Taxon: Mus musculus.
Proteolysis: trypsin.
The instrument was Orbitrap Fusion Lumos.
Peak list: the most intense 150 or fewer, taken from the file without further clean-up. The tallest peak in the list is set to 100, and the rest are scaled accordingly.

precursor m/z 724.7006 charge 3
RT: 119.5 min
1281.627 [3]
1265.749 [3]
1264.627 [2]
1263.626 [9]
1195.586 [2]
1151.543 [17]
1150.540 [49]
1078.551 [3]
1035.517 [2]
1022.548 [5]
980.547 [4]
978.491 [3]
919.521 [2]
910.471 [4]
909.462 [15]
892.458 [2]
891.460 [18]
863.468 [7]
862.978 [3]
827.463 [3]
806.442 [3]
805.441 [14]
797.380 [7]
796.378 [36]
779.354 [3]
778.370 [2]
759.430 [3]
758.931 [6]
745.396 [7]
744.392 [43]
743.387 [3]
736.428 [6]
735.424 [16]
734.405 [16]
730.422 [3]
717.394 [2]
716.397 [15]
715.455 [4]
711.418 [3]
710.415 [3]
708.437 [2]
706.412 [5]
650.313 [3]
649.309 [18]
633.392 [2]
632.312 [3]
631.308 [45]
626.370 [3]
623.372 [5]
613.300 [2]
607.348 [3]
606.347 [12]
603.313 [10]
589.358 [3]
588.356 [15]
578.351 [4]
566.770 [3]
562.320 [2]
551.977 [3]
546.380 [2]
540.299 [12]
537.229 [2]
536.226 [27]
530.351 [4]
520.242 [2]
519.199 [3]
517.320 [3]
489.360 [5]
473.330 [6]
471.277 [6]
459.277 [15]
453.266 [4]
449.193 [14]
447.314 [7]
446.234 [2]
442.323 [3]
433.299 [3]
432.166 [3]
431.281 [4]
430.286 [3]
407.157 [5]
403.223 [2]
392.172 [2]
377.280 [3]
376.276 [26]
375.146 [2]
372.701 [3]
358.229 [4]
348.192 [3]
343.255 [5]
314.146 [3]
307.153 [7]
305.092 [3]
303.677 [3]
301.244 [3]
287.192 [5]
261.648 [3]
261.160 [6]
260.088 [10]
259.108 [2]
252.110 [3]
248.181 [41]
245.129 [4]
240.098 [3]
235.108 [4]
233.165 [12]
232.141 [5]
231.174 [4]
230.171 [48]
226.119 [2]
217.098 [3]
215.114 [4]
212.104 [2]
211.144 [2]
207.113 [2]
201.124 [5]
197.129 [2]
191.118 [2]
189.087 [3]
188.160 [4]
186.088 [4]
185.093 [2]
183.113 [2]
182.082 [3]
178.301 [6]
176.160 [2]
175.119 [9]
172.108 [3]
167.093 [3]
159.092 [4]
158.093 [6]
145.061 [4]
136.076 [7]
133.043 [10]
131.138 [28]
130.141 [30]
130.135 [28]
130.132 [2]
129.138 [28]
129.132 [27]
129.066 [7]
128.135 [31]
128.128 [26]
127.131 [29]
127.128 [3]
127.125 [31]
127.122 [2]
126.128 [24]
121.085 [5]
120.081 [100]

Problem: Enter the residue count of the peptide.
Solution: It contains 18 residues.

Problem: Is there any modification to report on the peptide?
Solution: Yes; a TMT 6/10/11-plex tag on the N-terminus, carbamidomethylation on C4 and carbamidomethylation on C16.

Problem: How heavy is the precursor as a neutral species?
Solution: The neutral mass is 2171.080 Da, from (m/z − 1.00728) × 3.

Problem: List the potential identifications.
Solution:
  [TMT6plex]-GPSC[Carbamidomethyl]LFSGDLLFLSGC[Carbamidomethyl]GR - 0.99

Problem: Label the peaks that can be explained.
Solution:
- 175.12: y1
- 232.14: y2
- 392.17: y3
- 449.19: y4
- 536.23: y5
- 649.31: y6
- 796.38: y7
- 909.46: y8
- 1022.55: y9
- 1281.63: y12
- 287.19: b1
- 471.28: b3
- 631.31: b4
- 744.39: b5
- 891.46: b6
- 978.49: b7
- 1035.52: b8
- 1150.54: b9
- 1263.63: b10
- 158.09: y1-NH3
- 215.11: y2-NH3
- 375.15: y3-NH3
- 432.17: y4-NH3
- 519.20: y5-NH3
- 778.37: y7-H2O
- 779.35: y7-NH3
- 446.23: y8-H2O++
- 453.27: b3-H2O
- 613.30: b4-H2O
- 603.31: a4
- 716.40: a5
- 863.47: a6
- 145.06: int SG
- 183.11: int LS-H2O
- 185.09: int PS
- 201.12: int LS
- 207.11: int FS-CO
- 217.10: int FS-H2O
- 233.17: int LF-CO
- 235.11: int FS
- 260.09: int SGD
- 261.16: int LF
- 305.09: int SGC[Carbamidomethyl]
- 348.19: int LFS
- 407.16: int FSGD
- 120.08: imm(F)
- 133.04: imm(C(cam))
- 230.17: cleaved tag
- 126.13: reporter ion
- 127.12: reporter ion
- 127.13: reporter ion
- 127.13: reporter ion
- 127.13: reporter ion
- 128.13: reporter ion
- 128.14: reporter ion
- 129.13: reporter ion
- 129.14: reporter ion
- 130.13: reporter ion
- 130.14: reporter ion
- 130.14: reporter ion
- 131.14: reporter ion
- 121.09: imm(F) iso1
- 231.17: cleaved tag iso1
- 537.23: y5 iso1
- 632.31: b4 iso1
- 650.31: y6 iso1
- 745.40: b5 iso1
- 797.38: y7 iso1
- 892.46: b6 iso1
- 910.47: y8 iso1
- 1151.54: b9 iso1
- 1264.63: b10 iso1

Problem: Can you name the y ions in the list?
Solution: y1, y2, y3, y4, y5, y6, y7, y8, y9 and y12.

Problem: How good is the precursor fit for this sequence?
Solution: The calculated m/z equals 724.6975; accordingly, the error equals +4.3 ppm.